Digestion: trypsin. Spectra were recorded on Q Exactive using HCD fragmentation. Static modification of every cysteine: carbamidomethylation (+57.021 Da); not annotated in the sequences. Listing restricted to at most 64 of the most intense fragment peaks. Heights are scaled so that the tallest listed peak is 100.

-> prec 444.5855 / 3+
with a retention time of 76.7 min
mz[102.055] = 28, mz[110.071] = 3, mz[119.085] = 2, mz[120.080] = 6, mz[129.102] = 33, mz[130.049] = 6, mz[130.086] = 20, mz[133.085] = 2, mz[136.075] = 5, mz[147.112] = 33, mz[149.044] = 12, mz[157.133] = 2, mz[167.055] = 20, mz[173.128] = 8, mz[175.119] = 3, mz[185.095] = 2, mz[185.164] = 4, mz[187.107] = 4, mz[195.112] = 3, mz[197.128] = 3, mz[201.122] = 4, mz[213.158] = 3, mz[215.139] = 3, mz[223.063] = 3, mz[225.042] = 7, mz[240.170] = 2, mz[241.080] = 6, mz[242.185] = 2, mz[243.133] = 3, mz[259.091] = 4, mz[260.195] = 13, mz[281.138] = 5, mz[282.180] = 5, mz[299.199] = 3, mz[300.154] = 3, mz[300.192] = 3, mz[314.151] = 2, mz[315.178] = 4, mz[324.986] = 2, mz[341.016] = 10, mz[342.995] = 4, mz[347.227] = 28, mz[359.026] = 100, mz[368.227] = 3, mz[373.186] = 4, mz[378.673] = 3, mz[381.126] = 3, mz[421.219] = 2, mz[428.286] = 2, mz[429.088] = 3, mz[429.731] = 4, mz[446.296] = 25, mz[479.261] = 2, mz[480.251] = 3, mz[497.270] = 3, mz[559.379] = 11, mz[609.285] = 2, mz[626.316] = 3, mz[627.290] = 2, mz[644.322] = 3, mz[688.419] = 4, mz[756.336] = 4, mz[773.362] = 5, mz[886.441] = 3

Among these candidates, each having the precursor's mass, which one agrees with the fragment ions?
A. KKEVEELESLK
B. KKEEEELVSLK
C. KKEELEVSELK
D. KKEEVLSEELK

B, which is KKEEEELVSLK. Match counts for b and y ions: 4 for A, 10 for B, 3 for C and 3 for D.

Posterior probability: 0.99
Interpreted peaks:
* 129.102 = b2(2+)
* 147.112 = y1
* 102.055 = imm E
* 347.227 = y3
* 446.296 = y4
* 130.086 = y1-17
* 260.195 = y2
* 559.379 = y5
* 773.362 = b6
* 282.180 = int(LVS-18)
* 756.336 = b6-17
* 688.419 = y6
* 368.227 = b3-18
* 886.441 = b7
* 497.270 = b4-18
* 300.192 = int(LVS)
* 626.316 = b5-18
* 378.673 = b6-17(2+)
* 215.139 = y4-17(2+)
* 644.322 = b5
* 428.286 = y4-18
* 242.185 = y2-18
* 240.170 = b2-17
* 314.151 = b5-17(2+)
* 627.290 = b5-17